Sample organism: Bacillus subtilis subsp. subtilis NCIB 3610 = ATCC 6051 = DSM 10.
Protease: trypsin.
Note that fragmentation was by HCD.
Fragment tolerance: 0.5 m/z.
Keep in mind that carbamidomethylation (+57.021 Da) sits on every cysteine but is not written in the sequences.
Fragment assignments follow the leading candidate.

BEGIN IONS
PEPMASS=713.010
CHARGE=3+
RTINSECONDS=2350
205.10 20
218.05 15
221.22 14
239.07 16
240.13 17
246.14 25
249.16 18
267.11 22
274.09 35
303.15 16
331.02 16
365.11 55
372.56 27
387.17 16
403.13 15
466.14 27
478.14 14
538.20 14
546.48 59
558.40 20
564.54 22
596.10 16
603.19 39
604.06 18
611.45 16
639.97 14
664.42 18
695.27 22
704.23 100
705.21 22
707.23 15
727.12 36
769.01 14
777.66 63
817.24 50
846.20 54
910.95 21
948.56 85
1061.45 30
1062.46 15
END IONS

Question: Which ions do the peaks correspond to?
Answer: y2 246.14 | y9++ 546.48 | y10+++ 403.13 | y12++ 727.12 | y13++ 777.66 | y14++ 846.20 | y14+++ 564.54 | b2 205.10 | b8++ 466.14 | b11++ 639.97 | parent-H2O+++ 707.23

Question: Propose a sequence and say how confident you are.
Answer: FGIEHTFVDMTDRNEVAR, probability 0.99

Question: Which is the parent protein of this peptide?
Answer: Cystathionine beta-lyase MetC (metC, O31632), residues 117 to 134.

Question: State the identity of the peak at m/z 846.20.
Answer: m/z 846.20 is labelled y14++, which refers to the last 14 residues (HTFVDMTDRNEVAR), charge 2+.